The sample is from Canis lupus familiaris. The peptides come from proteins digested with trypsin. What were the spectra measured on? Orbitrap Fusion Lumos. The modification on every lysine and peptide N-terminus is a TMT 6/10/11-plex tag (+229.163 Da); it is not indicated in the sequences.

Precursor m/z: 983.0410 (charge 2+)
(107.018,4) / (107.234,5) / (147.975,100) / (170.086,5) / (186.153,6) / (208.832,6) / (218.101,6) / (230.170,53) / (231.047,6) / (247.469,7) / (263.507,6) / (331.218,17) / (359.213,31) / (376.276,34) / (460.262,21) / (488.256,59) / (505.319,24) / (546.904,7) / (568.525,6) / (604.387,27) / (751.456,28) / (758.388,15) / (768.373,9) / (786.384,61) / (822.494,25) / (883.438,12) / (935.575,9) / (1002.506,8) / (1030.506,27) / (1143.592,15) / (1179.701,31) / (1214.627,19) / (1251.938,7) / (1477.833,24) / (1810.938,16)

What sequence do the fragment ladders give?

Neutral mass 1964.067 Da (precursor m/z 983.0410, 2+).

y series from the C-terminal end, starting value H2O + H+ (19.018):
y1 376.276: +357.258 = K(+229.16)
y2 505.319: +129.043 = E
y3 604.387: +99.068 = V
y4 751.456: +147.069 = F
y5 822.494: +71.038 = A
y6 935.575: +113.081 = L/I
y8 1179.701: +244.126 = a gap that may be F + P, or L/I + M (this step gives no order)
y ion 1477.833: +298.132 = a gap (residues unknown)
Final y -> MH+: 487.24 = a mass that would fit E + E, after taking off the terminal +229.16

From a start of one proton (1.007), the b ions read from the N-terminal end:
b1 359.213: +358.206 = E with the terminal +229.16
b2 488.256: +129.043 = E
b ion 786.384: +298.128 = a gap (residues unknown)
b ion 883.438: +97.054 = P
b ion 1030.506: +147.068 = F
b ion 1143.592: +113.086 = L/I
b ion 1214.627: +71.035 = A

These singly charged ions give only part of the sequence: EE{298.128}PFLAFVEK. Each L may be isoleucine.

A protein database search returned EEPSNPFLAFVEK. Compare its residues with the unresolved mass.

The gap of 298.128 is PSN, calculated 298.128.
The whole peptide comes to 1964.066 Da, against 1964.067 measured.

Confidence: 99%
Fragment ions: {"intact tag": 230.170, "a(1)+": 331.218, "b(1)+": 359.213, "y(1)+": 376.276, "a(2)+": 460.262, "b(2)+": 488.256, "y(2)+": 505.319, "y(3)+": 604.387, "y(4)+": 751.456, "a(5)+": 758.388, "b(5)-H2O+": 768.373, "b(5)+": 786.384, "y(5)+": 822.494, "b(6)+": 883.438, "y(6)+": 935.575, "a(7)+": 1002.506, "b(7)+": 1030.506, "b(8)+": 1143.592, "y(8)+": 1179.701, "b(9)+": 1214.627, "y(11)+": 1477.833}